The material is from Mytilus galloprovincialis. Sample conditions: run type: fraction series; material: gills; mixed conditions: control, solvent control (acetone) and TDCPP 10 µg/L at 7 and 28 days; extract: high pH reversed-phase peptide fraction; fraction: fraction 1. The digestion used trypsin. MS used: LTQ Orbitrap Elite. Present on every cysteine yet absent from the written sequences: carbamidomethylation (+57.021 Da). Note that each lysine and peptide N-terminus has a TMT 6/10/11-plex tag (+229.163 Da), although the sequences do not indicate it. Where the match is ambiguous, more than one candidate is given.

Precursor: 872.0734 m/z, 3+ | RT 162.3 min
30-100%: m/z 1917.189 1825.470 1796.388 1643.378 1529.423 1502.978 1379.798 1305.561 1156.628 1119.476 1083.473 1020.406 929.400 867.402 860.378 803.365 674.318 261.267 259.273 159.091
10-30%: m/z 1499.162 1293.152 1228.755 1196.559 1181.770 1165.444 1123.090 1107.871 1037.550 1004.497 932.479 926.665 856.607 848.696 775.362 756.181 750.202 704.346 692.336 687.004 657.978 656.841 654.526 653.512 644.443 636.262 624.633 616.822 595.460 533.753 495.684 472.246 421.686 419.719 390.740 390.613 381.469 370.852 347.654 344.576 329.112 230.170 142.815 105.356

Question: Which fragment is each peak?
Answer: W immonium = 159.091; cleaved tag = 230.170; b4 = 674.318; a5 = 775.362; b5 = 803.365; b6 = 860.378; y5 = 867.402; b7 = 1020.406; y7 = 1083.473; b8 = 1119.476; y8 = 1196.559; b9 = 1305.561

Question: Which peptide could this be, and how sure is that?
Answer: AEDEEGCVWLLSESKDCE
Confidence in the match: high, 99%